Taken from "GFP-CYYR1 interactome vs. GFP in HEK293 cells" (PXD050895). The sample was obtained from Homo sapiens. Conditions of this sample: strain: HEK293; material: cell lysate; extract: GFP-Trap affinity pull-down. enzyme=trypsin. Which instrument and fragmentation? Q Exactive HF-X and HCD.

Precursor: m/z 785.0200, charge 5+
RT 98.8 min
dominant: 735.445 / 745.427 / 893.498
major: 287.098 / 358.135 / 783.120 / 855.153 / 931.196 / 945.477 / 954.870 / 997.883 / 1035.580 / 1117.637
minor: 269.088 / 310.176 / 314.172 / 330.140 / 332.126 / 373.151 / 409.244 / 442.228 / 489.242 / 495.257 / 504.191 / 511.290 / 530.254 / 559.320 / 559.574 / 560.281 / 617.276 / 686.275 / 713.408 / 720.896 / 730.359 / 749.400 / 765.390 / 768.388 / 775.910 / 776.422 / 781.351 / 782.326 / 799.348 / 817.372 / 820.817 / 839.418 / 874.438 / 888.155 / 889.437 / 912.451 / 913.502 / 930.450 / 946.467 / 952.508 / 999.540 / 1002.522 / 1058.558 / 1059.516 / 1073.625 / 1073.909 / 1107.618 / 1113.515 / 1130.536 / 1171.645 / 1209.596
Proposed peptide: DGNASGTTLLEALDCILPPTRPTDKPLRLPLQDVYK (highly likely)
Share of listed intensity explained: 65%
Fragment ions: 269.09 [b3-H2O] | 287.10 [b3] | 310.18 [y2] | 314.17 [internal LEA] | 332.13 [internal LDC] | 358.14 [b4] | 409.24 [y3] | 442.23 [internal PTDK] | 686.28 [b8-H2O] | 735.45 [y12++] | 745.43 [y19+++] | 783.12 [y20+++] | 799.35 [b9-H2O] | 817.37 [b9] | 820.82 [y21+++] | 855.15 [y22+++] | 893.50 [y23+++] | 912.45 [b10-H2O] | 930.45 [b10] | 931.20 [y24+++] | 954.87 [y25+++] | 997.88 [y26+++] | 1035.58 [y27+++] | 1113.52 [b12-NH3] | 1117.64 [y19++] | 1130.54 [b12]
Further peaks fit a co-eluting peptide: SNQVTAPEYVFLISELAGEQR, 3+, precursor 784.40. Ions: 330.14 [b3] | 489.24 [y4] | 530.25 [b5] | 560.28 [y5] | 889.44 [y8] | 1002.52 [y9]